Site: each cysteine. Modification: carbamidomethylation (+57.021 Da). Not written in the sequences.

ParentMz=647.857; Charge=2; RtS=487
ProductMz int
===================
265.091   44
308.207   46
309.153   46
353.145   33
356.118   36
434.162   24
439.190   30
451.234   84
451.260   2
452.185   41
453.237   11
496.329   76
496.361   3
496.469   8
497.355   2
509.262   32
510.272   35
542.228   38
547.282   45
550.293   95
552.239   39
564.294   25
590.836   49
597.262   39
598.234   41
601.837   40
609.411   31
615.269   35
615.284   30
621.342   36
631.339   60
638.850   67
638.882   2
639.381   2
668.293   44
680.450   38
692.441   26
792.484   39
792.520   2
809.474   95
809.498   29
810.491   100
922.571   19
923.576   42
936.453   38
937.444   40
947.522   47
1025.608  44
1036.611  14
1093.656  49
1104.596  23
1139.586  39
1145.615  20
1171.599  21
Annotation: no ion series assigned
Assignment: no reliable match
Observed mass: 1293.699 Da

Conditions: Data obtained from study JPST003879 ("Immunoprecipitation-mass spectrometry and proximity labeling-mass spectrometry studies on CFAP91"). The sample under study is from Mus musculus. The study asks which proteins interact with or lie close to the radial spoke 3 protein CFAP91 in mouse testis and sperm. Testis lysates from wild-type mice and from Cfap91 knockout mice rescued with a CFAP91-BioID2-3xFLAG transgene were immunoprecipitated with anti-FLAG. Sperm from the same genotypes were biotin-labelled and streptavidin pull-downs were analysed by LC-MS/MS. Sample conditions: method: nanoLC-MS/MS, timsTOF Pro. Protease used: trypsin.